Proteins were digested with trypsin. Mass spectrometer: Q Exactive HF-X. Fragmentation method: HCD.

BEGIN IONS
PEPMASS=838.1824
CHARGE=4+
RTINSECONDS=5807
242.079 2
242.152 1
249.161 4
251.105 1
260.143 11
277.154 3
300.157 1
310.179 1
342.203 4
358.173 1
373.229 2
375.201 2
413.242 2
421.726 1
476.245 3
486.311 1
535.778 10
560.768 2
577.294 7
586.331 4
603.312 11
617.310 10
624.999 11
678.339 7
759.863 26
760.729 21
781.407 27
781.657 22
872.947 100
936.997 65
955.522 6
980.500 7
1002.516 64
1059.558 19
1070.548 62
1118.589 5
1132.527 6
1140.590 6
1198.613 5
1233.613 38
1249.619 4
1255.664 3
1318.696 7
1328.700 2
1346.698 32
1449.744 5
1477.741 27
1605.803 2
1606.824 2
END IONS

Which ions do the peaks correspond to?
375.20 (y3 +AER) | 476.25 (y4 +T) | 577.29 (y5 +T) | 678.34 (y6 +T) | 1132.53 (y10) | 759.86 (y13^2 +TER) | 872.95 (y15^2 +IL) | 937.00 (y16^2 +K) | 625.00 (y16^3) | 1002.52 (y17^2 +M) | 1140.59 (y19^2 +YL) | 760.73 (y19^3) | 342.20 (b3 +LDL) | 413.24 (b4 +A) | 955.52 (b9) | 1070.55 (b10 +D) | 535.78 (b10^2) | 1233.61 (b11 +Y) | 617.31 (b11^2) | 1346.70 (b12 +L) | 1477.74 (b13 +M) | 358.17 (y3-NH3) | 1318.70 (a12) | 1449.74 (a13) | 242.15 (int(LAG)) | 249.16 (int(YL-CO)) | 251.11 (int(YS)) | 260.14 (int(MK)) | 277.15 (int(YL)) | 300.16 (int(DLA)) | 373.23 (int(LMK)) | 486.31 (int(LMKI))

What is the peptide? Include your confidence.
#1 LDLAGRDLTDYLMKILTERGYSFTTTAER [99%]